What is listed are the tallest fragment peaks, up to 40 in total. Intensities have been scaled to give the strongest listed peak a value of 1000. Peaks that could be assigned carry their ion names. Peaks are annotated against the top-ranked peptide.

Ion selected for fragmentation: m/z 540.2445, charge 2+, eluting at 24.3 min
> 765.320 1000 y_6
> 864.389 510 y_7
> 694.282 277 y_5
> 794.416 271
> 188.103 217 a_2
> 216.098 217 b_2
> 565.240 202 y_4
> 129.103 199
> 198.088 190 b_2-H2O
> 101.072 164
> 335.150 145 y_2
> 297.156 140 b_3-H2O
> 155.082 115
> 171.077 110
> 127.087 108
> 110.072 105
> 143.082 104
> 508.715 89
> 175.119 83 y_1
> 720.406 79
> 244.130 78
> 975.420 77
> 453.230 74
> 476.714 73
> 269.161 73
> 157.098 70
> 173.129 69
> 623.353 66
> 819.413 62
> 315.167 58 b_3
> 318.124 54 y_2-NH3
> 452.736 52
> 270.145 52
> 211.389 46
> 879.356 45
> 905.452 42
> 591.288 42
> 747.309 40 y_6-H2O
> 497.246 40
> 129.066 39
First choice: NTVAETEC[Carbamidomethyl]R (99%)
PTMs: carbamidomethylation on C8; Elemental formula: C41H70N14O18S; Calculated monoisotopic mass: 1078.4713 Da; Precursor error: +2.9 ppm; Share of listed intensity explained: 57%; Backbone bonds with an ion: 6 of 8; Protein match: Keratin, type I cytoskeletal 13 (KRT13, P13646); Neutral mass: 1078.474 Da

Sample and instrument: The sample comes from Homo sapiens. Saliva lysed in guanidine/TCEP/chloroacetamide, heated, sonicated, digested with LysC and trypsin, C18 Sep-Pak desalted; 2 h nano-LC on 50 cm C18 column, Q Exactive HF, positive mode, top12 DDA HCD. Sample conditions: material: stimulated saliva; extract: LysC and trypsin digest; method: nano-LC C18 reversed phase, Q Exactive HF, top12 DDA HCD. The peptide ions were fragmented by HCD.